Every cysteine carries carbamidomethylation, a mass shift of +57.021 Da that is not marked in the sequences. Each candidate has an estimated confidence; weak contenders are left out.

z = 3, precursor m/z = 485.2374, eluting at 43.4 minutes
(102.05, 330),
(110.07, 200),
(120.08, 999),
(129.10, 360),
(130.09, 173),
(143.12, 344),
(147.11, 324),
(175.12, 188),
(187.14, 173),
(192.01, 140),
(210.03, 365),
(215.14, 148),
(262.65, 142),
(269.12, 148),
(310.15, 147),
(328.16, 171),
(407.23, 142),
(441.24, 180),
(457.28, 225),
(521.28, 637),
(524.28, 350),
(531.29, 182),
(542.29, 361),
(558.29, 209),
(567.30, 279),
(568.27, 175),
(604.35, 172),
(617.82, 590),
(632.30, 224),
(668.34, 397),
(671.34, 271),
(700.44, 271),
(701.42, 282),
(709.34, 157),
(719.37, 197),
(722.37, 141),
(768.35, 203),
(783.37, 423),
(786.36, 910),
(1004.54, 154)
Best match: [+42.0106]-ERITEDFNM[+15.9949]LK
ID confidence: 0.85
Also possible: anything else (prob. 0.15)
PTMs: acetylation on the N-terminus and oxidation on M9
Chemical formula: C62H100N16O22S
Precursor error: -1.0 ppm
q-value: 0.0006
Source protein: Mitotic chromosome and X-chromosome-associated protein mix-1 (mix-1, Q09591)
Protein positions: 1021-1031
Organism: Caenorhabditis elegans
Fragment ions:
(102.05, 330) <imm E>,
(110.07, 200) <?>,
(120.08, 999) <imm F>,
(129.10, 360) <y1-H2O>,
(130.09, 173) <y1-NH3>,
(143.12, 344) <?>,
(147.11, 324) <y1>,
(175.12, 188) <?>,
(187.14, 173) <IT-CO internal>,
(192.01, 140) <?>,
(210.03, 365) <?>,
(215.14, 148) <IT internal>,
(262.65, 142) <b4-H2O^2>,
(269.12, 148) <?>,
(310.15, 147) <b2-H2O>,
(328.16, 171) <b2>,
(407.23, 142) <y3>,
(441.24, 180) <b3>,
(457.28, 225) <y4-CH4SO>,
(521.28, 637) <y4>,
(524.28, 350) <b4-H2O>,
(531.29, 182) <?>,
(542.29, 361) <b4>,
(558.29, 209) <?>,
(567.30, 279) <?>,
(568.27, 175) <?>,
(604.35, 172) <y5-CH4SO>,
(617.82, 590) <?>,
(632.30, 224) <?>,
(668.34, 397) <y5>,
(671.34, 271) <b5>,
(700.44, 271) <?>,
(701.42, 282) <?>,
(709.34, 157) <?>,
(719.37, 197) <y6-CH4SO>,
(722.37, 141) <?>,
(768.35, 203) <b6-H2O>,
(783.37, 423) <y6>,
(786.36, 910) <b6>,
(1004.54, 154) <?>

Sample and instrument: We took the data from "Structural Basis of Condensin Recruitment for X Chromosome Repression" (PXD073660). The sample under study is from Caenorhabditis elegans. The study asks how the C. elegans dosage compensation condensin IDC is recruited to the X chromosomes and identifies SDC-3 as an adaptor binding the DPY-27 elbow. Purified recombinant condensin IDC subcomplexes and SDC-3 fragments were cross-linked with BS3 and analysed by cross-linking mass spectrometry to support cryo-EM structural modelling. For digestion, trypsin was used. Instrument of acquisition: Orbitrap Ascend.